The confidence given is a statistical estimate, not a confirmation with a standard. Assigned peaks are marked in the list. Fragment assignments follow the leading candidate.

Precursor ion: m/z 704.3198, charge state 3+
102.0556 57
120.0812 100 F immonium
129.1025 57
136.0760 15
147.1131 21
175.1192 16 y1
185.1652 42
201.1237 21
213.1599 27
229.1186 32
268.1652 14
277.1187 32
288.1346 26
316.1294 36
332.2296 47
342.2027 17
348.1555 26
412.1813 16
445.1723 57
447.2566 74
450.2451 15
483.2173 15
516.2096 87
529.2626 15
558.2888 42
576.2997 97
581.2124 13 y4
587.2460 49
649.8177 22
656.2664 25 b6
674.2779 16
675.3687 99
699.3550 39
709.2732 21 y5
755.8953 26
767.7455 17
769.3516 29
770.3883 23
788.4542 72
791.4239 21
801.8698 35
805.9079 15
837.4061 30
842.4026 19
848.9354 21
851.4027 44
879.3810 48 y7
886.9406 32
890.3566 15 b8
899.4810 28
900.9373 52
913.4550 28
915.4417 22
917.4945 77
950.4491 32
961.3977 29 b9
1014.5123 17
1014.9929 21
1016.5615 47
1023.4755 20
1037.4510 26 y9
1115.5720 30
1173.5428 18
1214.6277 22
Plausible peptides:
1. HC[Carbamidomethyl]PFGGSFALSAGLQDC[Carbamidomethyl]MR - highly likely, 90%
Elemental formula: C89H135N27O27S3
Precursor error: +9.1 ppm
From protein: Nicotinate phosphoribosyltransferase (Naprt, Q8CC86)
Organism: Mus musculus
Neutral mass: 2109.938 Da

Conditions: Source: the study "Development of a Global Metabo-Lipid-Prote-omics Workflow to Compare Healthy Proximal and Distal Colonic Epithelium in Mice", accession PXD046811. The specimen is from Mus musculus. The sample: genotype: wild type; health: healthy. Protease: trypsin. The measurements used Q Exactive HF-X as the mass spectrometer and HCD for fragmentation.